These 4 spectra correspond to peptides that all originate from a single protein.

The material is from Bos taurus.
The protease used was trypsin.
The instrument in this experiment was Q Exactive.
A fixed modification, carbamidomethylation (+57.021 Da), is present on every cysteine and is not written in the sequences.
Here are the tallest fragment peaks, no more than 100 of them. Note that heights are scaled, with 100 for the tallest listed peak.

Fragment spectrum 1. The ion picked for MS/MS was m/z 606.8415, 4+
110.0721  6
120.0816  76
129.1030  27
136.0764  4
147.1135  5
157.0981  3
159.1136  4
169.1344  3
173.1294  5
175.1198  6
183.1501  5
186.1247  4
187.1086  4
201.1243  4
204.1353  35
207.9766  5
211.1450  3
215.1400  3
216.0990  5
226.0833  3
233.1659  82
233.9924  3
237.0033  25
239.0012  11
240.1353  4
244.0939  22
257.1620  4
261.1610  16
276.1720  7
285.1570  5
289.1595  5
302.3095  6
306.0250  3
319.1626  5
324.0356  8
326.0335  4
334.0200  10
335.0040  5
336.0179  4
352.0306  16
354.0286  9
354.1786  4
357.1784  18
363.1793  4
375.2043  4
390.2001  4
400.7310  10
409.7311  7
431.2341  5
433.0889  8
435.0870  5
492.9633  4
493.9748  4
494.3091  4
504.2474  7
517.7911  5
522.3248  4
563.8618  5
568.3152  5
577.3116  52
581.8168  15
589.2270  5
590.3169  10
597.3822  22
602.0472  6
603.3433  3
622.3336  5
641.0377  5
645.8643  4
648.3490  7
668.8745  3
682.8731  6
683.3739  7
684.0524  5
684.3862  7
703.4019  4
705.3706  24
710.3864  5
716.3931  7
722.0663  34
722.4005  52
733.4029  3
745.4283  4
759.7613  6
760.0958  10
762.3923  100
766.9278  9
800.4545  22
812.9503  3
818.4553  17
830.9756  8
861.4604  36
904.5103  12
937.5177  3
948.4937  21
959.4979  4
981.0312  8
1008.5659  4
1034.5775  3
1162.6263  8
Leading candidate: FINEIFKIEKPGAHPLSLADGK, 99%
Ions assigned: imm H (110.0721), imm F (120.0816), y1-H2O (129.1030), y1 (147.1135), y2-H2O (186.1247), y2-NH3 (187.1086), y2 (204.1353), a2 (233.1659), internal ADG (244.0939), b2 (261.1610), y3 (319.1626), internal INE (357.1784), internal PGAH (363.1793), b3 (375.2043), y4 (390.2001), y8²⁺ (400.7310), b4 (504.2474), y12²⁺ (581.8168), y6 (590.3169), y17³⁺ (603.3433), y18³⁺ (641.0377), y13²⁺ (645.8643), y19³⁺ (684.0524), y19³⁺+i (684.3862), y7 (703.4019), y14²⁺ (710.3864), y20³⁺ (722.0663), y20³⁺+i (722.4005), y21³⁺ (759.7613), y21³⁺+i (760.0958), y15²⁺ (766.9278), y8 (800.4545), b14²⁺ (812.9503), y16²⁺ (830.9756), y17²⁺ (904.5103), y9 (937.5177), y12 (1162.6263)

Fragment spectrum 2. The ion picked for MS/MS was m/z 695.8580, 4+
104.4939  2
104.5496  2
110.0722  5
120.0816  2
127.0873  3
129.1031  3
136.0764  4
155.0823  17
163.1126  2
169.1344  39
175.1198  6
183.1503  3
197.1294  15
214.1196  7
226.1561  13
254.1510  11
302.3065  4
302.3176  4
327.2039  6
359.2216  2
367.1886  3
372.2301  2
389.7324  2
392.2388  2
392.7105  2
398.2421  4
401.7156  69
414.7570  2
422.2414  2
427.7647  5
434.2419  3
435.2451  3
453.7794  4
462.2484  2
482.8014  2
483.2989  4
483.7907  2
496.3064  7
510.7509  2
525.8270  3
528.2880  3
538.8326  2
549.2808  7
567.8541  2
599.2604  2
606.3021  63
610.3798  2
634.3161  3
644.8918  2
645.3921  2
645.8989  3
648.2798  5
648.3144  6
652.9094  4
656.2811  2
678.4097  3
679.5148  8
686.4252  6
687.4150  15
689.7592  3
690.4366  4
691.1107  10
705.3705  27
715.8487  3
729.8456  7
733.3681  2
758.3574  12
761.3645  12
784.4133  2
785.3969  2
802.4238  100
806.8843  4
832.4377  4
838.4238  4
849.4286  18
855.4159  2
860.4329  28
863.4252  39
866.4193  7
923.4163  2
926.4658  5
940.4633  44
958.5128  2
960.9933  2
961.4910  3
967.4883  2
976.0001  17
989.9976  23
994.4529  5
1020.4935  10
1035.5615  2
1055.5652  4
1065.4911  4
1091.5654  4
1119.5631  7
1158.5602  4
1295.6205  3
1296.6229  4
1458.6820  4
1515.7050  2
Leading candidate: TRECTIVPSNHYGPIPGVPVGSTWR, 99%
Ions assigned: imm H (110.0722), internal GP-CO (127.0873), imm Y (136.0764), internal GP (155.0823), internal VP-CO (169.1344), y1 (175.1198), internal VP (197.1294), internal PGV (254.1510), y7-H2O²⁺ (392.7105), y7²⁺ (401.7156), y3 (462.2484), y10²⁺ (528.2880), y4 (549.2808), internal PSNHY (599.2604), y5 (606.3021), b5 (648.2798), b11²⁺ (648.3144), internal PSNHYG (656.2811), y6 (705.3705), b12²⁺ (729.8456), a6 (733.3681), b13²⁺ (758.3574), b6 (761.3645), y7-H2O (784.4133), y7-NH3 (785.3969), y7 (802.4238), b14²⁺ (806.8843), a7 (832.4377), b7 (860.4329), b15²⁺ (863.4252), b17²⁺ (940.4633), y9 (958.5128), y18²⁺ (960.9933), y18²⁺+i (961.4910), b18²⁺ (989.9976), y10 (1055.5652), b10 (1158.5602), b11 (1295.6205), b11+i (1296.6229), b12 (1458.6820), b13 (1515.7050)

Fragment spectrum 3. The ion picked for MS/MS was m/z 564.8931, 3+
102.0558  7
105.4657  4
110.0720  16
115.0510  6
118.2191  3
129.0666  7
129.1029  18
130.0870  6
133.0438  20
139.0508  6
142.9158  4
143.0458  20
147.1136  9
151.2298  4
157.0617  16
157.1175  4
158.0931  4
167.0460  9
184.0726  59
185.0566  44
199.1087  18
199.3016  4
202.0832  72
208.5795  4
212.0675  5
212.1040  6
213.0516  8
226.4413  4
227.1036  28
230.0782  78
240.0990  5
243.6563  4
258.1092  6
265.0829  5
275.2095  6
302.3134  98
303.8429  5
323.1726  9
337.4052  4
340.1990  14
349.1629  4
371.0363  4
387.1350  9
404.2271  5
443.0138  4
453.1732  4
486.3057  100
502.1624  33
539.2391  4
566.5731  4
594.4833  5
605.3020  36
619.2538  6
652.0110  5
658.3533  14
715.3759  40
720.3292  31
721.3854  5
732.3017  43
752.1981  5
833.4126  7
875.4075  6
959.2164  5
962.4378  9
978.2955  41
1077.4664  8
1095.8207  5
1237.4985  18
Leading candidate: NDPECDSCGGDPNKK, 99%
Ions assigned: imm E (102.0558), internal GG (115.0510), y1-H2O (129.1029), y1-NH3 (130.0870), imm C(cam) (133.0438), y1 (147.1136), internal PE-CO (199.1087), a2 (202.0832), b2-H2O (212.0675), internal PN (212.1040), b2-NH3 (213.0516), internal PE (227.1036), b2 (230.0782), y4²⁺ (243.6563), y2 (275.2095), internal PNK (340.1990), internal PEC (387.1350), y4 (486.3057), internal DPEC (502.1624), y10²⁺ (539.2391), y11²⁺ (619.2538), y6 (658.3533), y7 (715.3759), y13²⁺ (732.3017), y8 (875.4075), y9 (962.4378), b8 (978.2955), y10 (1077.4664), y11 (1237.4985)

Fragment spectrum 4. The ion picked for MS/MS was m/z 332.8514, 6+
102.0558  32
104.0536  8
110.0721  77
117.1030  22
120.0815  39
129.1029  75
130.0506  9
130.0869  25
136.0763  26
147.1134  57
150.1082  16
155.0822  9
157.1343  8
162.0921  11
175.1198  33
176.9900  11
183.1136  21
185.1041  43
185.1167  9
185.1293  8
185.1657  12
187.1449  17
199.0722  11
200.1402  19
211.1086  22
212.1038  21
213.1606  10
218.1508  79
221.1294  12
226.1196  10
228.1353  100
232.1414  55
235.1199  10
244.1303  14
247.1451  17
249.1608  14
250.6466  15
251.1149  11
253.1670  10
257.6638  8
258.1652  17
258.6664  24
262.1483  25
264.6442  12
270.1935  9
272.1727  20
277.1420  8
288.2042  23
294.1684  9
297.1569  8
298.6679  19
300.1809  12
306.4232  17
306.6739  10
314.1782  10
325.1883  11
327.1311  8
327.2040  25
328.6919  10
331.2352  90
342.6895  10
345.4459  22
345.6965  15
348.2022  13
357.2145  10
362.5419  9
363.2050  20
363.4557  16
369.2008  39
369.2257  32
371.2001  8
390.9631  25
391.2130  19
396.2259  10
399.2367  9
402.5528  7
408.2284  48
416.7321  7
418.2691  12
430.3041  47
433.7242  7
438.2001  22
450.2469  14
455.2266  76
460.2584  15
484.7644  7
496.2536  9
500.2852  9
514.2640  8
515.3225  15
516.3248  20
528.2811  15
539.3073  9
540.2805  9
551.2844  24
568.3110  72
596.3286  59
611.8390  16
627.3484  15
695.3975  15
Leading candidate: VQVSEAGVHRPHVGGIHGR, 99%
Ions assigned: imm E (102.0558), imm H (110.0721), y1 (175.1198), y3²⁺ (185.1041), a2 (200.1402), b2-NH3 (211.1086), b2 (228.1353), y2 (232.1414), y6²⁺ (298.6679), b3 (327.2040), y7²⁺ (348.2022), y10³⁺ (362.5419), y3 (369.2008), internal PHVG (391.2130), b4-H2O (396.2259), y11³⁺ (408.2284), y8²⁺ (416.7321), y13³⁺ (460.2584), internal HRPH (528.2811), y5 (539.3073), y6 (596.3286), y11²⁺ (611.8390), y7 (695.3975)

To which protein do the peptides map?
E3 ubiquitin-protein ligase UHRF (UHRF2, F1MFX7).

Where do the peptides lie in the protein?
FINEIFKIEKPGAHPLSLADGK (302-323), NDPECDSCGGDPNKK (328-342), TRECTIVPSNHYGPIPGVPVGSTWR (437-461), VQVSEAGVHRPHVGGIHGR (464-482).

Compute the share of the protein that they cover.
81 of the 802 residues, or 10%.